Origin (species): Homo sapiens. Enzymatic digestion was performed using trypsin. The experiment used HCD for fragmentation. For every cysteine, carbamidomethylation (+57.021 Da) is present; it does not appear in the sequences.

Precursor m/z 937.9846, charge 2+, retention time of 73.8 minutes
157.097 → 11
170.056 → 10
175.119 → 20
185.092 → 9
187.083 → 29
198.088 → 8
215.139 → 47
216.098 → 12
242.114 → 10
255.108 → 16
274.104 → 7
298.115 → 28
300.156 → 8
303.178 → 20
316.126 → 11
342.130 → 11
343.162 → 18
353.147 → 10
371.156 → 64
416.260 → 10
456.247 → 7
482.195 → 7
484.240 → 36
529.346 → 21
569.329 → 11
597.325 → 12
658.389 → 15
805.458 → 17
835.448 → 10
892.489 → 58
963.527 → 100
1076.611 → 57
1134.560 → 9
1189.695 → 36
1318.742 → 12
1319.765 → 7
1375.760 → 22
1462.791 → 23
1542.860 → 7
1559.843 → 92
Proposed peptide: [Carbamyl]-GSQPSGELLASFELIQR, probability 99%
Modified residues: carbamylation on the N-terminus
Monoisotopic mass: 1873.9534 Da
Error: +0.7 ppm
Bonds covered: 14 of 16
Protein's organism: Homo sapiens
Neutral mass: 1873.955 Da
What each peak is: y8 = 963.53, y14 = 1559.84, internal-PSGE = 371.16, y7 = 892.49, y9 = 1076.61, y10 = 1189.70, internal-PSGEL = 484.24, b3-H2O = 298.12, y13 = 1462.79, y12 = 1375.76, y4 = 529.35, y1 = 175.12, y2 = 303.18, y6 = 805.46, y5 = 658.39, internal-PSGELL = 597.33, y11 = 1318.74, internal-SQ = 216.10, internal-PS-CO = 157.10, b3 = 316.13, b2-H2O = 170.06, y15-H2O^2+ = 835.45, internal-PSG = 242.11, y3 = 416.26, internal-PS = 185.09, internal-SQ-H2O = 198.09, internal-GEL = 300.16, internal-SGE = 274.10, b5-H2O = 482.20